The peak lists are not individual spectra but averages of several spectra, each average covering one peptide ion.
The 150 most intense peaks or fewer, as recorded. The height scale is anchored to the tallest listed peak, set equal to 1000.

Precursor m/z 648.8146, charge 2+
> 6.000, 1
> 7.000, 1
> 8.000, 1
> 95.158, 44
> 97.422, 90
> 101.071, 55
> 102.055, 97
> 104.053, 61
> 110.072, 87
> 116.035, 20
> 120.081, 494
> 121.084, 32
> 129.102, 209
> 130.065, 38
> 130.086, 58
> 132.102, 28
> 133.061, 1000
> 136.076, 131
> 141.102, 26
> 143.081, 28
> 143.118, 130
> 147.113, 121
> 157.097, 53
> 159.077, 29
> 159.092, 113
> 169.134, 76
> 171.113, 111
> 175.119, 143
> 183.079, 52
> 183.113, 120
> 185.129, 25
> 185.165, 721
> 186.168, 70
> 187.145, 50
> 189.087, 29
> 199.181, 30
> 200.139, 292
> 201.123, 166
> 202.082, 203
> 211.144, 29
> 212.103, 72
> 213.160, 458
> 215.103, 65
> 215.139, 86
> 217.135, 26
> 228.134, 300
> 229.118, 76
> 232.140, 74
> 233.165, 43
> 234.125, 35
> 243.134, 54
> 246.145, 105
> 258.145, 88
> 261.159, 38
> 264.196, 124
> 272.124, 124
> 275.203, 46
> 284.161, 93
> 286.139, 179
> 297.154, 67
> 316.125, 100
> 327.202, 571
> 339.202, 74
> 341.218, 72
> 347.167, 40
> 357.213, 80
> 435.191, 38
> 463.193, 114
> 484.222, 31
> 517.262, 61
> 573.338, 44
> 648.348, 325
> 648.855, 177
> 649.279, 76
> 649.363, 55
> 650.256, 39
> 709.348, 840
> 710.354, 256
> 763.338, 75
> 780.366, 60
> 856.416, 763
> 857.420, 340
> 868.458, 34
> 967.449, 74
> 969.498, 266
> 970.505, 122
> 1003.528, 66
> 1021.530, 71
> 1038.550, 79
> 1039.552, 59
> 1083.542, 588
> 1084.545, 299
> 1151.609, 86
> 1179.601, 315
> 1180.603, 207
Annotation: {"116.04": "y1-NH3", "120.08": "Imm-F", "121.08": "Imm-F isotope", "133.06": "y1", "202.08": "b2", "228.13": "y2-H2O", "229.12": "y2-NH3", "246.15": "y2", "272.12": "int VDG", "286.14": "y3-NH3", "316.13": "b3", "463.19": "b4", "517.26": "y5", "763.34": "b7-NH3", "780.37": "b7"}
Ranked matches:
1. NSNFFGLVDGLN	99%
PTMs: none
Theoretical neutral mass: 1295.6146 Da
Share of listed intensity explained: 21%
Protein: Outer membrane porin F (ompF, P02931)
Order taken from the database: N1-S2, F5-L7, V8-G10

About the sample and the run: The sample originates from Escherichia coli. Fragment ions were generated by HCD.